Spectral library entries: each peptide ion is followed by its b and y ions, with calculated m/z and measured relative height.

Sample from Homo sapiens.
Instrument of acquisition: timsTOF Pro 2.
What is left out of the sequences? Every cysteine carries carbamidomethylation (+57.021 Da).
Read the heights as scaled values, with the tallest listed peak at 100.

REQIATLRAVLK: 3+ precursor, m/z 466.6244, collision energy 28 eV
260.197	100	y2
286.151	44	b2
414.210	77	b3
484.785	70	b8²⁺
520.304	55	b9²⁺
527.294	58	b4
556.861	63	y10²⁺
569.838	72	b10²⁺
586.404	57	y5
598.331	92	b5
626.380	67	b11²⁺
699.378	45	b6
699.488	39	y6
800.535	48	y7
812.462	85	b7
871.572	46	y8

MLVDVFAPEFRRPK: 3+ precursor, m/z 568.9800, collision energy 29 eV
245.132	18	b2
344.200	17	b3
352.222	15	y5²⁺
400.267	16	y3
459.227	18	b4
500.788	33	y8²⁺
558.296	11	b5
574.322	41	y9²⁺
623.856	33	y10²⁺
681.370	92	y11²⁺
703.436	11	y5
730.904	100	y12²⁺
731.387	3	b12²⁺
787.446	40	y13²⁺

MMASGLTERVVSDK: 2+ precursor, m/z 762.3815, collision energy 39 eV
262.140	95	y2
263.088	100	b2
334.125	86	b3
349.172	73	y3
421.157	69	b4
448.240	21	y4
478.179	88	b5
591.263	46	b6
703.410	69	y6
821.353	34	b8
832.452	38	y7
933.500	47	y8
977.454	88	b9
1046.584	51	y9
1076.523	60	b10
1103.605	46	y10
1175.591	49	b11
1190.638	47	y11
1261.675	16	y12
1377.650	22	b13
1392.715	13	y13

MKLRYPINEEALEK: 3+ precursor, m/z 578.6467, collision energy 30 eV
260.143	55	b2
276.155	48	y2
346.699	60	b5²⁺
373.227	52	b3
389.239	72	y3
395.226	83	b6²⁺
416.706	62	y7²⁺
451.768	38	b7²⁺
460.277	51	y4
508.789	92	b8²⁺
521.774	64	y9²⁺
529.328	34	b4
573.310	54	b9²⁺
589.319	29	y5
603.306	45	y10²⁺
637.832	71	b10²⁺
673.350	60	b11²⁺
681.357	47	y11²⁺
692.391	92	b5
718.362	34	y6
729.892	57	b12²⁺
737.899	100	y12²⁺
789.444	48	b6
794.414	34	b13²⁺
801.946	59	y13²⁺
832.405	20	y7
902.528	51	b7
945.489	31	y8
1016.571	9	b8
1042.542	31	y9
1345.693	29	b11

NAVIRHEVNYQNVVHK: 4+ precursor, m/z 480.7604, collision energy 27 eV
284.172	40	y2
482.309	100	y4
501.262	40	y8²⁺
517.281	71	b9²⁺
554.341	31	b5
596.352	29	y5
598.812	49	b10²⁺
662.841	43	b11²⁺
691.400	32	b6
719.863	42	b12²⁺
724.410	27	y6
761.897	57	y12²⁺
887.461	45	b15²⁺
887.473	43	y7
919.511	28	b8
1033.554	71	b9

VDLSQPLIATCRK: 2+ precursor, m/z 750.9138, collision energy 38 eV
415.219	72	b4
543.277	72	b5
564.292	42	y4
635.329	52	y5
748.413	49	y6
753.414	46	b7
861.497	78	y7
866.498	100	b8
958.550	82	y8
1086.609	70	y9
1286.725	40	y11

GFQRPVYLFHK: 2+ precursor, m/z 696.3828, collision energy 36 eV
284.172	93	y2
431.240	16	y3
544.324	59	y4
586.310	55	b5
685.378	46	b6
707.388	65	y5
848.441	59	b7
903.509	54	y7
961.525	48	b8
1108.594	100	b9

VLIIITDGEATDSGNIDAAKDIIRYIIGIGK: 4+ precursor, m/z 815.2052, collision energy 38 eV
213.160	58	b2
326.244	27	b3
439.328	59	b4
552.412	15	b5
694.935	100	y12²⁺
763.471	40	y7
765.972	56	y14²⁺
823.485	34	y15²⁺
825.508	15	b8
937.049	39	y17²⁺
965.560	59	y18²⁺
1009.076	69	y19²⁺
1066.589	56	y20²⁺
1117.113	54	y21²⁺
1152.632	46	y22²⁺
1245.664	18	y24²⁺
1260.767	22	y11
1385.716	48	b14

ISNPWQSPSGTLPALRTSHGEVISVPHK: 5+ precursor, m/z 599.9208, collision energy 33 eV
315.166	76	b3
381.224	56	y3
412.219	90	b4
480.293	48	y4
567.325	93	y5
680.409	57	y6
779.477	40	y7
813.389	13	b7
864.481	100	y16²⁺
908.520	57	y8
921.023	53	y17²⁺
965.541	30	y9
1043.574	75	y20²⁺
1268.627	30	b12

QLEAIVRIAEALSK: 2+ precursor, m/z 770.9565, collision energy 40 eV
234.145	60	y2
347.229	99	y3
371.193	100	b3
418.266	38	y4
442.230	62	b4
547.309	83	y5
555.314	65	b5
618.346	36	y6
654.382	37	b6
731.430	65	y7
887.531	70	y8
923.567	46	b8
986.599	60	y9
994.604	41	b9
1099.683	68	y10
1123.647	47	b10
1170.720	34	y11
1194.684	49	b11
1299.763	35	y12
1307.768	39	b12
1394.800	59	b13